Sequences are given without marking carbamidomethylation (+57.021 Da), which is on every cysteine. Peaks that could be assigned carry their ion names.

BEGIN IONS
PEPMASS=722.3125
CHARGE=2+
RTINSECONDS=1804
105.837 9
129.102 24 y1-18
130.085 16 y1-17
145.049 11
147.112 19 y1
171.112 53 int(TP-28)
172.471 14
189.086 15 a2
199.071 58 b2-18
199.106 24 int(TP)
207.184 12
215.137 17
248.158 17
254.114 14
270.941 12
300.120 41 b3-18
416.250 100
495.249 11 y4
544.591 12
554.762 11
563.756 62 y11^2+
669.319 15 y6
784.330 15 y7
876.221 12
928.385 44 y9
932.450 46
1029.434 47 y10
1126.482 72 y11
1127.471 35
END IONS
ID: DTTPTGSDSSSFNK - 0.90
Modifications: none
Calculated mass: 1442.6161 Da
Bonds covered: 7 of 13
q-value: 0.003
Observed mass: 1442.610 Da
Order not fixed by the main ion series: D1-T3, G6-S7, S11-N13

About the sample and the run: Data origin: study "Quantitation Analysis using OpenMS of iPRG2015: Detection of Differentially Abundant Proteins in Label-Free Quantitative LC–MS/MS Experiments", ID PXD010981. Organism: Saccharomyces cerevisiae. Recorded for this sample: strain: S288c (ATCC 204508); material: tryptic digest of whole cells with spiked-in protein digests; spike-in mixture: sample 1. For digestion, trypsin was used. Instrument: Q Exactive; fragmentation: HCD.